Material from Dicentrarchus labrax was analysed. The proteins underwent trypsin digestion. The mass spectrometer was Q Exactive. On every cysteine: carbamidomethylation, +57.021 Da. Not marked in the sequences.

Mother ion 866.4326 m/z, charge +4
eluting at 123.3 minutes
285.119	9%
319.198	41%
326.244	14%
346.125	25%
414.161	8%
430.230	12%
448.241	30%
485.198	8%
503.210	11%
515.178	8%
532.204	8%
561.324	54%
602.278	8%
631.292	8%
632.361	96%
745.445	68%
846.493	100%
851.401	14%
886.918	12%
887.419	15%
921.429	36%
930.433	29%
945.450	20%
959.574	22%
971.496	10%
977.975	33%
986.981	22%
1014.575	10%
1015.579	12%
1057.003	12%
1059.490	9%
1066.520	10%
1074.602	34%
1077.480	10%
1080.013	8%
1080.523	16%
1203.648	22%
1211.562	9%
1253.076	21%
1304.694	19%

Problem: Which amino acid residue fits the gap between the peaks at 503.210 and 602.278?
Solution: Measured gap 99.068 versus residue mass 99.068: a match to valine (V).

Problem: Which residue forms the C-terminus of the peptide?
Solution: The residue is lysine (K).

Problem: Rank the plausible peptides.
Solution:
1. SNTEAVTLGNHSPHGQAASIWTEDLTLALETAK, probability 0.99

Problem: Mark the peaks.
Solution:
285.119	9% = b3-H2O
319.198	41% = y3
326.244	14% = n/a
346.125	25% = int. TED
414.161	8% = b4-H2O
430.230	12% = y4-H2O
448.241	30% = y4
485.198	8% = b5-H2O
503.210	11% = b5
515.178	8% = n/a
532.204	8% = int. WTED
561.324	54% = y5
602.278	8% = b6
631.292	8% = n/a
632.361	96% = y6
745.445	68% = y7
846.493	100% = y8
851.401	14% = b17^2+
886.918	12% = b18^2+
887.419	15% = b18^2+ 13C
921.429	36% = b19-H2O^2+
930.433	29% = b19^2+
945.450	20% = n/a
959.574	22% = y9
971.496	10% = n/a
977.975	33% = b20-H2O^2+
986.981	22% = b20^2+
1014.575	10% = n/a
1015.579	12% = n/a
1057.003	12% = n/a
1059.490	9% = n/a
1066.520	10% = n/a
1074.602	34% = y10
1077.480	10% = n/a
1080.013	8% = b21^2+
1080.523	16% = b21^2+ 13C
1203.648	22% = y11
1211.562	9% = b12
1253.076	21% = n/a
1304.694	19% = y12

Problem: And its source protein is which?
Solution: Aldehyde dehydrogenase 16 family, member A1 (aldh16a1, A0A8C4HNL2), residues 398 to 430.

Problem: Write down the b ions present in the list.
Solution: b5, b6, b12, b17, b18, b19, b20 and b21.

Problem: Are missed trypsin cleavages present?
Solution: There are none.